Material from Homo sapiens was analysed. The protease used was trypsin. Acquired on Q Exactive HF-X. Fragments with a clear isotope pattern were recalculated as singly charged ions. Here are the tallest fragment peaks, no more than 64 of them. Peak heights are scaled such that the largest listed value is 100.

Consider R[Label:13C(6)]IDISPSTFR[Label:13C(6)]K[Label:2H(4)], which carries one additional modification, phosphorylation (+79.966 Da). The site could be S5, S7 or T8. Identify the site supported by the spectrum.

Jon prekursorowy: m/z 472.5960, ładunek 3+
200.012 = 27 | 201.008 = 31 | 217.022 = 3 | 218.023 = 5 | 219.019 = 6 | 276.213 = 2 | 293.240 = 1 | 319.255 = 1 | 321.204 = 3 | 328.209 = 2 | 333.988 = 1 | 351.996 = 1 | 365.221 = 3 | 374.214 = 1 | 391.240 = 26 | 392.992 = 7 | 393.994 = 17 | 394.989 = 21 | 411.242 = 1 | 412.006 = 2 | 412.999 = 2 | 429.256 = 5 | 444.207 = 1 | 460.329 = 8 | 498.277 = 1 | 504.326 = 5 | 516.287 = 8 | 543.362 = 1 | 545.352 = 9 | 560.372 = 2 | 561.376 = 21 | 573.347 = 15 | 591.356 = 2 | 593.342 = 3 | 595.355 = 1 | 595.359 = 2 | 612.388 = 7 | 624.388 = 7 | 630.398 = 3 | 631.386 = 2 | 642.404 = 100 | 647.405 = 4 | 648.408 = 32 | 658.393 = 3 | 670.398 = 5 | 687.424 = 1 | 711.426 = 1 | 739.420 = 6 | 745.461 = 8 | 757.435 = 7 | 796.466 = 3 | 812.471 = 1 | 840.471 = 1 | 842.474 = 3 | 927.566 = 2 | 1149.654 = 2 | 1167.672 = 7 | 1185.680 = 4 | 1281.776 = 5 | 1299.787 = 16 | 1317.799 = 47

Answer: S5 (R[Label:13C(6)]IDIS[Phospho]PSTFR[Label:13C(6)]K[Label:2H(4)]). Modification at S5 explains y5 at 648.408 and y6 at 745.461; modification at S7 does not. Checked against y4 at 561.376, y5 at 648.408 and y6 at 745.461: S5 fits, no fit for T8.

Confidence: 0.99
Peak identities: b2 (276.213), b3-NH3 (374.214), b3 (391.240), int. TFR[Label:13C(6)] (411.242), y3 (460.329), int. STFR[Label:13C(6)] (498.277), b4 (504.326), y4-H2O (543.362), y4 (561.376), b5-H3PO4 (573.347), y5-H2O (630.398), y5-NH3 (631.386), y5 (648.408), b6-H3PO4 (670.398), y6 (745.461), b7-H3PO4 (757.435), y8-H3PO4 (927.566), b10-H3PO4 (1167.672)